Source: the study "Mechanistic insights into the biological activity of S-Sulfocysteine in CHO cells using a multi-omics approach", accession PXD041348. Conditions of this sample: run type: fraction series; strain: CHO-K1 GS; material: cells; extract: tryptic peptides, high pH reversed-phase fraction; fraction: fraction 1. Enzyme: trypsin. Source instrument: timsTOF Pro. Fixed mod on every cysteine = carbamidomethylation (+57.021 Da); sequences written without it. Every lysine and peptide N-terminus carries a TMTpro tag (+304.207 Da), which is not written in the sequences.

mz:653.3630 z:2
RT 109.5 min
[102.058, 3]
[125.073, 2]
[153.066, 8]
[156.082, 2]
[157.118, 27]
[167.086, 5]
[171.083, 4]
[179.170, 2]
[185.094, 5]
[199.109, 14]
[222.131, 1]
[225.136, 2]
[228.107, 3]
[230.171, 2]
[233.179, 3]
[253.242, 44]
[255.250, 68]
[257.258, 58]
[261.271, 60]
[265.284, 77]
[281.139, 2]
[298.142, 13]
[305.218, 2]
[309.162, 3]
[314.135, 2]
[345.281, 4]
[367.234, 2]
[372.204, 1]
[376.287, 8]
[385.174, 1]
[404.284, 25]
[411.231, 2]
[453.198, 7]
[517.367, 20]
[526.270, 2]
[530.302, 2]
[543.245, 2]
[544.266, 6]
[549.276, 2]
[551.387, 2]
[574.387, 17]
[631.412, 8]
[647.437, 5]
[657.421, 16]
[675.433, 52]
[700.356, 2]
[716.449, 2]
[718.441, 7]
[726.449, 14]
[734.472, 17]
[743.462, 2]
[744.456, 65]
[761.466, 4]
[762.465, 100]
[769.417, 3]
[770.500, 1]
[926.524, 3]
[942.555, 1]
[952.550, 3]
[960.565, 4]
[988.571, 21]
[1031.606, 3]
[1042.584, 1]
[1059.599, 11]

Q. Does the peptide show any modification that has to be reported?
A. No modification to report.

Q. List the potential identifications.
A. VLGTSPEAID
Estimated confidence: 0.99
Not ruled out: -

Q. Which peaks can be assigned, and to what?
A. int(PEA) 298.142, int(SPE) 314.135, a1+ 376.287, int(SPEA) 385.174, b1+ 404.284, b2+ 517.367, y5+ 544.266, b3+ 574.387, a4+ 647.437, b4-H2O+ 657.421, b4+ 675.433, a5+ 734.472, b5-H2O+ 744.456, b5+ 762.465, a7+ 960.565, b7+ 988.571, a8+ 1031.606, b8+ 1059.599